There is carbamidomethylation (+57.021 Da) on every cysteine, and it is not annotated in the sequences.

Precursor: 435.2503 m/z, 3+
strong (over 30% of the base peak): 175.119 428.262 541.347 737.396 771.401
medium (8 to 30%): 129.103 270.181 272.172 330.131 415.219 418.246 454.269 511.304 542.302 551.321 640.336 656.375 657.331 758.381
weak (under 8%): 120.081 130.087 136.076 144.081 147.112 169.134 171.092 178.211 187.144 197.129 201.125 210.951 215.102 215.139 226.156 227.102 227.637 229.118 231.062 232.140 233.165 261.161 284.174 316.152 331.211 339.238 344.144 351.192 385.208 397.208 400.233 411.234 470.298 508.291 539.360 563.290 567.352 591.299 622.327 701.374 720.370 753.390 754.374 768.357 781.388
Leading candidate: PKLDIPELNHK
Probability correct: 99%
Modifications: none
Precursor mass error: -0.4 ppm
Cleavages seen: 8 of 10
Fragment annotation:
129.103	y1-H2O
130.087	y1-NH3
147.112	y1
226.156	b2
227.637	b4²⁺
284.174	y2
339.238	b3
454.269	b4
470.298	internal-KLDI
511.304	y4
539.360	a5
567.352	b5
622.327	y5-H2O
640.336	y5
720.370	y6-NH3
737.396	y6

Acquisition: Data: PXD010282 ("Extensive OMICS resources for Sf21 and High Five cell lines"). The study's record names Spodoptera frugiperda and Trichoplusia ni. Sample details: strain: High Five; material: cells; extract: tryptic peptides, high pH reversed-phase prefractionated; method: MaxQuant Andromeda peak list, HCD FTMS. Digested with trypsin. Fragment peaks have been charge-reduced to 1+ wherever their charge could be determined.